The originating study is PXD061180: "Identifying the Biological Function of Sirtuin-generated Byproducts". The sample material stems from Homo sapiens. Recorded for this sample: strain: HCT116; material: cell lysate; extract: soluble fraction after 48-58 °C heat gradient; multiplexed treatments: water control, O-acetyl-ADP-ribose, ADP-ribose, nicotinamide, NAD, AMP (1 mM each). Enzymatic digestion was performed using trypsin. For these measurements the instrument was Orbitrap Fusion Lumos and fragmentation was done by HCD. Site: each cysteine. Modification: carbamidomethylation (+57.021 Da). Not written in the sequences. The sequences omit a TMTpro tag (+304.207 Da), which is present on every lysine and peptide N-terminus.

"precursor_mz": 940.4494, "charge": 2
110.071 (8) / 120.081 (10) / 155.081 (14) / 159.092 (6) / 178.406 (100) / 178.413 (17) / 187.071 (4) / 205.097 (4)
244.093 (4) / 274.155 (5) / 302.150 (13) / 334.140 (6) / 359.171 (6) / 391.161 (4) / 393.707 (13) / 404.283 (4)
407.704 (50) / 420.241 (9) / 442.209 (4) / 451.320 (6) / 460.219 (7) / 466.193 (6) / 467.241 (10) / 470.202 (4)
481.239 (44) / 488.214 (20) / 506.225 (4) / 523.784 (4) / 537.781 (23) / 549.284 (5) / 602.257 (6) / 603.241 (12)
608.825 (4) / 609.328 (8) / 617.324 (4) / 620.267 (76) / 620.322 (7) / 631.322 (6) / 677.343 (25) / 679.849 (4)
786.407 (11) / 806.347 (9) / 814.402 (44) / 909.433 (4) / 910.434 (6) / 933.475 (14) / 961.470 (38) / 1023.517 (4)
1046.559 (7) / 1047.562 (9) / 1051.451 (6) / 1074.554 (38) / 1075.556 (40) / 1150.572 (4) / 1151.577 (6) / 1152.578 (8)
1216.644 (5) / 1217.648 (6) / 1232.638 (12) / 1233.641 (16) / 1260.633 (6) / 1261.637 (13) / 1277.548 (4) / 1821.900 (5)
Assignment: DEAGHFLWPGFGEN
Estimated probability: 99%
Mods: only the fixed ones; Monoisotopic mass: 1878.8862 Da; Bond coverage: 9 of 13; Protein: Phosphoenolpyruvate carboxykinase [GTP], mitochondrial (PCK2, Q16822); Position in protein: 538-551; Observed mass: 1878.884 Da; Residues whose order the peaks leave open: P9-G10, F11-N14
Annotated peaks:
620.267: y6
814.402: b5
1075.556: b7 M+1
1074.554: b7
961.470: b6
677.343: b4
537.781: b7²⁺
488.214: int. PGFGE
1233.641: a8 M+1
933.475: a6
302.150: int. PGF
1232.638: a8
603.241: y6-NH3
786.407: a5
120.081: imm F
806.347: y7
420.241: b1
110.071: imm H
620.322: b3
1046.559: a7
334.140: int. FGE
1260.633: b8
359.171: int. PGFG
159.092: imm W
602.257: y6-H2O
466.193: y4
549.284: b2
391.161: int. GFGE
244.093: y2-H2O